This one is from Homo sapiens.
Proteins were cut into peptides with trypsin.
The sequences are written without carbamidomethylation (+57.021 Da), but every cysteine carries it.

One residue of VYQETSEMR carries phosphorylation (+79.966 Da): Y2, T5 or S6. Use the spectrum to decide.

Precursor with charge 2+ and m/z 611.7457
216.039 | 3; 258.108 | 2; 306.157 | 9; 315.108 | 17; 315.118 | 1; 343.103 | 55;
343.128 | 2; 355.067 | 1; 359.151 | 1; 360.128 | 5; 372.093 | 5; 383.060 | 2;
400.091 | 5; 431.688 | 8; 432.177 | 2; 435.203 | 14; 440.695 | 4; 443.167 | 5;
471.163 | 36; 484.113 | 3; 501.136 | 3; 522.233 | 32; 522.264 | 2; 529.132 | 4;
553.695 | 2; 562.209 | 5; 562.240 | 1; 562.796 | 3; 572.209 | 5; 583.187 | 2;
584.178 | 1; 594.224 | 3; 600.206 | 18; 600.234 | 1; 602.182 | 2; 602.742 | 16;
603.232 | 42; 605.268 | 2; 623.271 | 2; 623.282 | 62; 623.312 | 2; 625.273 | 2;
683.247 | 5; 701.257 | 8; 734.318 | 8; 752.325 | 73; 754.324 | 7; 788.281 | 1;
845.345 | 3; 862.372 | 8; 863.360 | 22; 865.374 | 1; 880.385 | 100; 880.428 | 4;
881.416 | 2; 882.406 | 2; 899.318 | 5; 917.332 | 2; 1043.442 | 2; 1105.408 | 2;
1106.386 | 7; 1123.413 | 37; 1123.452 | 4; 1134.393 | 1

The ions y5 at 623.282, y6 at 752.325 and y7 at 880.385 fit Y2 and not T5. Judged by y5 at 623.282, y6 at 752.325 and y7 at 880.385, the fit is to Y2 and not to S6. The modification is placed on Y2, which gives VY[Phospho]QETSEMR.

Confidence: almost certain
Fragment matches:
258.11,internal-QE
306.16,y2
315.11,a2
343.10,b2
372.09,internal-Y[Phospho]Q
431.69,y7-H2O^2
432.18,y7-NH3^2
435.20,y3
440.70,y7^2
443.17,a3
471.16,b3
501.14,internal-Y[Phospho]QE
522.23,y4
553.70,y8-NH3^2
562.21,y8^2
572.21,a4
600.21,b4
602.18,internal-Y[Phospho]QET
602.74,precursor-H2O^2
603.23,precursor-NH3^2
605.27,y5-H2O
623.28,y5
683.25,b5-H2O
701.26,b5
734.32,y6-H2O
752.33,y6
788.28,b6
862.37,y7-H2O
863.36,y7-NH3
880.39,y7
899.32,b7-H2O
917.33,b7
1105.41,y8-H2O
1106.39,y8-NH3
1123.41,y8